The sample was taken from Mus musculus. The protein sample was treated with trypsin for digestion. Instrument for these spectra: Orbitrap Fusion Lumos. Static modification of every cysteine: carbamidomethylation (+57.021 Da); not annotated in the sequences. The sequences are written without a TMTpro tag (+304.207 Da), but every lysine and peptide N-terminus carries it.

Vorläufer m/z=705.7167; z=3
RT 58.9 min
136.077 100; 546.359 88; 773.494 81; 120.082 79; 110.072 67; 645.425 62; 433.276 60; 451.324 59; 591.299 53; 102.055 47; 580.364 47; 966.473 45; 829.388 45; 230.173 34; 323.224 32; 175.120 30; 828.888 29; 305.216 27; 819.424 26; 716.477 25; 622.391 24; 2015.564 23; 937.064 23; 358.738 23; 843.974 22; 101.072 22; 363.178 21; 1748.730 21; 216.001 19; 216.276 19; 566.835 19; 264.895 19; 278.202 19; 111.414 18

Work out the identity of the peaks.
y1 +R at 175.120, y3 +MG at 363.178, y5 +VE at 591.299, y7 +LD at 819.424, y8 +F at 966.473, b1 +Q at 433.276, b2 +L at 546.359, b3 +V at 645.425, b4 +A at 716.477, b5 +G at 773.494, immonium Q at 101.072, immonium E at 102.055, immonium F at 120.082, immonium Y at 136.077, intact tag at 305.216

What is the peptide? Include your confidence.
QLVAGVNYFLDVEMGR
Assignment confidence: 99%

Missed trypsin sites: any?
No site was missed.

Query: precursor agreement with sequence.
The deviation from the calculated m/z of 705.7124 is +6.0 ppm.

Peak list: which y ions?
y1, y3, y5, y7 and y8.